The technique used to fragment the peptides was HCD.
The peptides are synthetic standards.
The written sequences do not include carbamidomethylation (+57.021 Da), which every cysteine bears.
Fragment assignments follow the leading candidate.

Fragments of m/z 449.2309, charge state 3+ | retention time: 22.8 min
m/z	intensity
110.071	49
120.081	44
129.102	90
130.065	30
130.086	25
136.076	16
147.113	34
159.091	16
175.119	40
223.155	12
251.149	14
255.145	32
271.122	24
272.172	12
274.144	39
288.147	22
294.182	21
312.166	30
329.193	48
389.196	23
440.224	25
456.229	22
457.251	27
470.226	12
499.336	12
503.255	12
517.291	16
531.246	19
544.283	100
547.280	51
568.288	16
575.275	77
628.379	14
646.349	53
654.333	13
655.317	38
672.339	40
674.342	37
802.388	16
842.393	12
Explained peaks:
| m/z | ion |
|---|---|
| 159.091 | immonium W |
| 175.119 | y1 |
| 255.145 | y2-17 |
| 271.122 | b2-17 |
| 272.172 | y2 |
| 288.147 | b2 |
| 312.166 | y3-17 |
| 329.193 | y3 |
| 389.196 | b3 |
| 440.224 | y4-17 |
| 457.251 | y4 |
| 544.283 | y5 |
| 547.280 | a4 |
| 575.275 | b4 |
| 646.349 | a5 |
| 654.333 | y6-18 |
| 655.317 | y6-17 |
| 672.339 | y6 |
| 674.342 | b5 |
Best hit: MRTWVQSQGPR - 99%
Mods: none | Error: -0.9 ppm | Explained intensity: 58% | Bonds covered: 9 of 10 | Observed mass: 1344.671 Da